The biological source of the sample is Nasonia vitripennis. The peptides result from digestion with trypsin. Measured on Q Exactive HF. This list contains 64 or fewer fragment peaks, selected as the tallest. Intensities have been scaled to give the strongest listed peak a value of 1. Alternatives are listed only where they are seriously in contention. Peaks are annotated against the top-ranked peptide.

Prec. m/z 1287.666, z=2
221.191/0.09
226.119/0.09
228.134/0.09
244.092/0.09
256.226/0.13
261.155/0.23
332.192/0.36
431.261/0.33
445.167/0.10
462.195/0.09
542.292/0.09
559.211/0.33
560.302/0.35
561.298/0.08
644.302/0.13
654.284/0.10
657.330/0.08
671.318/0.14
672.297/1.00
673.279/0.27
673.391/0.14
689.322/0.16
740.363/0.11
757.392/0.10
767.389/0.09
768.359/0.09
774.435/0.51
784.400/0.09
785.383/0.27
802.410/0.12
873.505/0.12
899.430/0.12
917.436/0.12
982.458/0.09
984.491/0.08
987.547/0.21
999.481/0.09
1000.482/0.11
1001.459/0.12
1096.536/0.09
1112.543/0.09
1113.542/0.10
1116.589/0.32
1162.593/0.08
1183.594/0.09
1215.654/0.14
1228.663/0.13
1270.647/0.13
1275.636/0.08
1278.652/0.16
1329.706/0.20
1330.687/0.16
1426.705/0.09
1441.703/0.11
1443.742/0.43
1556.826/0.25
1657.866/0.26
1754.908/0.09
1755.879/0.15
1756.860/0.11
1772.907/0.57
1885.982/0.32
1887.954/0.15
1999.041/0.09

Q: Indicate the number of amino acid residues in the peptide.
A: It contains 23 residues.

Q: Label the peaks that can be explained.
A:
* 228.134 = int NL
* 244.092 = int EN
* 261.155 = y2
* 332.192 = y3
* 431.261 = y4
* 445.167 = b4-NH3
* 462.195 = b4
* 542.292 = y5-H2O
* 559.211 = b5-NH3
* 560.302 = y5
* 671.318 = b6-H2O
* 672.297 = b6-NH3
* 673.391 = y6
* 689.322 = b6
* 774.435 = y7
* 784.400 = b7-H2O
* 785.383 = b7-NH3
* 802.410 = b7
* 873.505 = y8
* 899.430 = b8-H2O
* 917.436 = b8
* 987.547 = y9
* 1000.482 = b9-H2O
* 1001.459 = b9-NH3
* 1116.589 = y10
* 1215.654 = y11
* 1278.652 = precursor-H2O 2+
* 1329.706 = y12
* 1426.705 = y13-NH3
* 1441.703 = b13-NH3
* 1443.742 = y13
* 1556.826 = y14
* 1657.866 = y15
* 1754.908 = y16-H2O
* 1755.879 = y16-NH3
* 1772.907 = y16
* 1885.982 = y17

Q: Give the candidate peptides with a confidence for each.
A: QGFENLIDTLNNVENVTLEVANK, probability 90%

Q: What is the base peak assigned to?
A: The signal at m/z 672.297 is annotated b6-NH3: the first 6 residues (QGFENL), charge 1+ after loss of ammonia.

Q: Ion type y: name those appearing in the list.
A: y2, y3, y4, y5, y6, y7, y8, y9, y10, y11, y12, y13, y14, y15, y16 and y17.